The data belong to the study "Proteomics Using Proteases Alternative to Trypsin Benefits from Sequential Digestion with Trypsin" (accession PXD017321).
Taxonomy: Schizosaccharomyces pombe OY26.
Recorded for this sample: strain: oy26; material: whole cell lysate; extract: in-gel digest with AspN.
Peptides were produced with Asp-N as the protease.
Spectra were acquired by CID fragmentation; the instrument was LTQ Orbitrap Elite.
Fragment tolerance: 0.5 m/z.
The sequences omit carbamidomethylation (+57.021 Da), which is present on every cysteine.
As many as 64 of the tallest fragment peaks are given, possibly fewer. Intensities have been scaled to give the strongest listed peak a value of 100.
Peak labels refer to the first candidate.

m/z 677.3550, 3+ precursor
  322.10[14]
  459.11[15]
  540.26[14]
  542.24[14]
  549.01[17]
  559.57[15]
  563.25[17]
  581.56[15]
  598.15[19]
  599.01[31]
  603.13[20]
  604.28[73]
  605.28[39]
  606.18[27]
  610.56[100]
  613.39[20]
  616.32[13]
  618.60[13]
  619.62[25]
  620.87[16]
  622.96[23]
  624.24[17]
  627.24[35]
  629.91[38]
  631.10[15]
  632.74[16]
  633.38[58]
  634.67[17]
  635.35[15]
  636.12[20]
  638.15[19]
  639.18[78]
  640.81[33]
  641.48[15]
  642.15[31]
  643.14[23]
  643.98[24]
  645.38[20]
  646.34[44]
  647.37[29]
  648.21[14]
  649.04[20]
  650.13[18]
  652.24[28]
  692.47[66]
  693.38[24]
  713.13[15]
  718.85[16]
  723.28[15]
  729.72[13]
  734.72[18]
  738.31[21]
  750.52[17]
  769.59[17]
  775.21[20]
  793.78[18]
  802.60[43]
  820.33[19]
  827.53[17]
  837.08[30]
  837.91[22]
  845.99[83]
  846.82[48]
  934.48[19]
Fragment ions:
- 692.47: y6
- 820.33: y7 +K
- 934.48: y8 +N
- 802.60: y14^2
- 845.99: y15^2 +S
- 639.18: y17^3 +SH
- 549.01: b10^2
- 322.10: b3-18
- 693.38: y6+i
Top hit: DSHSQVRNTANKSLLRFG - 99%
Modified residues: none
Calculated mass: 2029.0453 Da
Mass error: -1.1 ppm
Backbone bonds with an ion: 6 of 17
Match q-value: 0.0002
Source protein: eIF-2-alpha kinase activator gcn1 (gcn1, Q10105)
Protein positions: 1533-1550
Neutral mass: 2029.043 Da